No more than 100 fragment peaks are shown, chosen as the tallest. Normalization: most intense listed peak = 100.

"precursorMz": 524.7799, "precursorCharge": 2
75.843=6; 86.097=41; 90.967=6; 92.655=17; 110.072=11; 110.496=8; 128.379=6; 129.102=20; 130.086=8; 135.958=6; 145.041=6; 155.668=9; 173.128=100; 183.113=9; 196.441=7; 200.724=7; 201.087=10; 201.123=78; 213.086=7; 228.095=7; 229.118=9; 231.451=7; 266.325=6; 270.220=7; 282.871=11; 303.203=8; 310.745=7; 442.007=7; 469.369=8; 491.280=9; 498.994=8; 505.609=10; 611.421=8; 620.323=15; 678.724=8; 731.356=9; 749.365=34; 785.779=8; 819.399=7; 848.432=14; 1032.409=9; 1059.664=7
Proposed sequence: SLVEESTGVK [confident]
Modifications: none
Chemical formula: C44H77N11O18
Theoretical neutral mass: 1047.5448 Da
Mass error: +0.4 ppm
Bond coverage: 5 of 9
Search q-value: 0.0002
Protein's organism: Sparus aurata
Labelled peaks: a2 173.13; b2 201.12; imm. L/I 86.10; y7 749.37; y1-18 129.10; y6 620.32; y8 848.43; y5 491.28; b2-18 183.11; y7-18 731.36; internal VE 229.12; y3 303.20; y1-17 130.09

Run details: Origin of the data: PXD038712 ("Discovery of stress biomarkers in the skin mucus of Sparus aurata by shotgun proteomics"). Species sampled: Sparus aurata. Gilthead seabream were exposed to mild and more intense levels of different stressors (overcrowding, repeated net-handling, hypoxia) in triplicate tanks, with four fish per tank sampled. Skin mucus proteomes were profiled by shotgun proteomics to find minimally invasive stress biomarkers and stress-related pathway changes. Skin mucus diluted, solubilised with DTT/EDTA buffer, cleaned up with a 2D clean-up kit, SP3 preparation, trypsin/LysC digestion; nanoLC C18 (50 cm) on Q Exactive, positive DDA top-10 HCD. Conditions of this sample: material: skin mucus; treatment: hypoxia. The protease here was trypsin. MS/MS acquired on Q Exactive.